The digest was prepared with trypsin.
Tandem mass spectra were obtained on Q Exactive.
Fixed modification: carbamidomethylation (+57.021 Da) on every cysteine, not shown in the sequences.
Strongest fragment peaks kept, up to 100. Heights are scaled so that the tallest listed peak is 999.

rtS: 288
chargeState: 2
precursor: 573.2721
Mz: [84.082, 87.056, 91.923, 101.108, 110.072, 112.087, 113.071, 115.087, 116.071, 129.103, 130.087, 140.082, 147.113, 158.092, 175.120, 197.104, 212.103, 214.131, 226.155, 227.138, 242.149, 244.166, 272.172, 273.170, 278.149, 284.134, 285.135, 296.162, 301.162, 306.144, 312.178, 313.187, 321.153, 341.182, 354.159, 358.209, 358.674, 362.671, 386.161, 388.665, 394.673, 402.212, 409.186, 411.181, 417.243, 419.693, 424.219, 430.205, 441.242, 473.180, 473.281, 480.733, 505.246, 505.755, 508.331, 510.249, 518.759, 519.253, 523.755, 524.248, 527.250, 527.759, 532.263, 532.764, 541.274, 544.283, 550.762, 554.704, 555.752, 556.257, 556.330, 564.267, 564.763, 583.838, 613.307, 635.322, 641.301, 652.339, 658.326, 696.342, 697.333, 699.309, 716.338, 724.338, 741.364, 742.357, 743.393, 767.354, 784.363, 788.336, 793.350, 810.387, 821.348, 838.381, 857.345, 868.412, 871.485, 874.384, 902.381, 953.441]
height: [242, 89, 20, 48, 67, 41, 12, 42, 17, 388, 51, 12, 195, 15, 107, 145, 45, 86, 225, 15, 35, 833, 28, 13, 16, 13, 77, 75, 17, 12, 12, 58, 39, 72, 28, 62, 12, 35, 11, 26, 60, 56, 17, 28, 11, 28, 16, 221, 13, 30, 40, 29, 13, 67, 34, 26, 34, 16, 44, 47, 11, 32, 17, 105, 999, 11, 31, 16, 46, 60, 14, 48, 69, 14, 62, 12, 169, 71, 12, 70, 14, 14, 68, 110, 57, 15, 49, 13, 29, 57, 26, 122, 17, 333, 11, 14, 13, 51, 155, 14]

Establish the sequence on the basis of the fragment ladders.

The 2+ precursor ion, m/z 573.2721, has neutral mass 1144.530 Da.

y ions, from the C-terminus, starting at water plus a proton (19.018):
y1 147.113: +128.095 = K
y2 244.166: +97.053 = P
y3 358.209: +114.043 = N
y4 505.246: +147.037 = M(+15.99)
y6 716.338: +211.092 = possibly N + P
MH+ - last y ion: 429.20 = a gap of unknown composition

b series | from N-terminus | start H+ (1.007):
b2 214.131: +213.124 = possibly G + R, or N + V
b3 301.162: +87.031 = S
b4 430.205: +129.043 = E
b6 641.301: +211.096 = possibly N + P
b7 788.336: +147.035 = M(+15.99)
b8 902.381: +114.045 = N
Delta (MH+ - H2O - last b): 225.15 = possibly K + P

Partial sequence: [gap 213.124]SE[gap 211.096]M(ox)NPK.

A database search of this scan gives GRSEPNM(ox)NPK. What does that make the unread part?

GR weighs 213.123, for the gap of 213.124.
PN weighs 211.096, for the gap of 211.096.
Whole peptide: calculated 1144.530 Da, measured 1144.530.

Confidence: 99%
Peak identities:
- Imm-K-NH3, 84.082
- Imm-N, 87.056
- Imm-K, 101.108
- Imm-R-NH3, 112.087
- y1-H2O+, 129.103
- y1-NH3+, 130.087
- y1+, 147.113
- b2-NH3+, 197.104
- b2+, 214.131
- y2-H2O+, 226.155
- y2-NH3+, 227.138
- y2+, 244.166
- a3+, 273.170
- b3-NH3+, 284.134
- b3+, 301.162
- b6++, 321.153
- y3-NH3+, 341.182
- y3+, 358.209
- y6++, 358.674
- b7-NH3++, 386.161
- b7++, 394.673
- a4+, 402.212
- b4+, 430.205
- int. PNM(ox)N, 473.180
- y4+, 505.246
- precursor-CH4SO++, 541.274
- precursor-H2O++, 564.267
- precursor-NH3++, 564.763
- a6+, 613.307
- b6+, 641.301
- y6-CH4SO+, 652.339
- y6-NH3+, 699.309
- y6+, 716.338
- b7-CH4SO+, 724.338
- b7+, 788.336
- b8-CH4SO+, 838.381
- y8-CH4SO+, 868.412
- a8+, 874.384
- b8+, 902.381